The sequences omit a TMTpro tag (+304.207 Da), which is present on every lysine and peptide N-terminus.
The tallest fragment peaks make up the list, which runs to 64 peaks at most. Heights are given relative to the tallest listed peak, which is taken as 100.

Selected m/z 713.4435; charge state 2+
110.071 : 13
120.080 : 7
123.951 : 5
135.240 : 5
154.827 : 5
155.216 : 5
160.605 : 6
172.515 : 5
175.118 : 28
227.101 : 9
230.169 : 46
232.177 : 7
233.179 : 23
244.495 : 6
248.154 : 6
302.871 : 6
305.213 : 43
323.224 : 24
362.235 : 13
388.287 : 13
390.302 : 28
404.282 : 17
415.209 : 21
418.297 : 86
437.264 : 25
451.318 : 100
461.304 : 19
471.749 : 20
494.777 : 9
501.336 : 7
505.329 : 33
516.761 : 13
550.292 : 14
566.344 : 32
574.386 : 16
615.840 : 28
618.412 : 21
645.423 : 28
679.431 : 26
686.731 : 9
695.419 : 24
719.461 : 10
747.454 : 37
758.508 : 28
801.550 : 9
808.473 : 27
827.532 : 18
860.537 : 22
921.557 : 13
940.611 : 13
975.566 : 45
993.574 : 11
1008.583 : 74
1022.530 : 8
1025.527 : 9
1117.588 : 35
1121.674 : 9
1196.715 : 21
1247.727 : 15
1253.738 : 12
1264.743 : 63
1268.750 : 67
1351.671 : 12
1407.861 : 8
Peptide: ISLELDK - 99%
PTMs: only the fixed ones | Elemental formula: C52[13C]14H114N10[15N]4O19 | Theoretical neutral mass: 1424.8736 Da | Error: -0.8 ppm | Explained intensity: 42% | Taxon: Mus musculus | Measured neutral mass: 1424.872 Da | Residues the ladder does not order: none
Fragment matches: 451.318 y_1 | 566.344 y_2 | 679.431 y_3 | 808.473 y_4 | 921.557 y_5 | 1008.583 y_6 | 418.297 b_1 | 505.329 b_2 | 618.412 b_3 | 747.454 b_4 | 860.537 b_5 | 975.566 b_6 | 390.302 a_1 | 719.461 a_4 | 305.213 intact tag

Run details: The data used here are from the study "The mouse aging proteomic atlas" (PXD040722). Species: Mus musculus. Sample details: strain: C57BL/6J; genotype: wild type; mixed in run: ages 6, 15, 24 and 30 months. Proteolysis was carried out with trypsin. Instrument: Orbitrap Fusion Lumos.